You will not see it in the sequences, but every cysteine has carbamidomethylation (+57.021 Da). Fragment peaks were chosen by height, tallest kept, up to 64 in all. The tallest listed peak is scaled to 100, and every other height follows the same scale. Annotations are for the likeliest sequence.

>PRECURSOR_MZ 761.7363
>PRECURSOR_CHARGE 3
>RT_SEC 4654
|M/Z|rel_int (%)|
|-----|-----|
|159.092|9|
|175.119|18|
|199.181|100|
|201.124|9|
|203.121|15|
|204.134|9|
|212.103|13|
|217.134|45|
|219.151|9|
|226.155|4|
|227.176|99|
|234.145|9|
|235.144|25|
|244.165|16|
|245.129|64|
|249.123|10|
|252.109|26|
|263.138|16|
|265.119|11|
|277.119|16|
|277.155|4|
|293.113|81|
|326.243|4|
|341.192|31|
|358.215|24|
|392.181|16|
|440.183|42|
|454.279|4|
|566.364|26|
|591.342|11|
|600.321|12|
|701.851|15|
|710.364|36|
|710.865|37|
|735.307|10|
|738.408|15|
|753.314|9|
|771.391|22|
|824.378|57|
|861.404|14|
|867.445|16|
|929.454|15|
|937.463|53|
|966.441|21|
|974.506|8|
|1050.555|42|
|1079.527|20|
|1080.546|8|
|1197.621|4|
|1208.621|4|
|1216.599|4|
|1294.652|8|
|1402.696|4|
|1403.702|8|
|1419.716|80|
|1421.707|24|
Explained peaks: 204.134 y2, 341.192 y3, 454.279 y4, 591.342 y5, 738.408 y6, 867.445 y7, 1208.621 y10, 1419.716 y12, 710.364 y12^2, 227.176 b2, 326.243 b3, 1402.696 y12-NH3, 701.851 y12-NH3^2, 199.181 a2, 392.181 int(VYE), 440.183 int(YEF), 710.865 y12^2 13C
Candidates, best first:
1. LLVYEFVPNNNLEFHLHGK - 0.99
Molecular formula: C108H159N27O28
Error: +1.0 ppm
Explained intensity: 40%
Bond coverage: 10 of 18
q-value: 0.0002
Order taken from the database: Y4-V7, P8-N9, N10-L12, G18-K19

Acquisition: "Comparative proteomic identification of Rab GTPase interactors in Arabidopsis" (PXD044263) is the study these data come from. In terms of species, the sample is from Arabidopsis thaliana. Recorded for this sample: strain: Col-0; material: roots; treatment: naphthyl acetic acid; dose: 5 µM; time: 3 days after treatment (17 days growth); medium: 0.3x Murashige and Skoog, 1% sucrose, liquid; extract: anti-GFP co-immunoprecipitation of crosslinked microsomes. The proteins had been digested by trypsin. The data come from Q Exactive.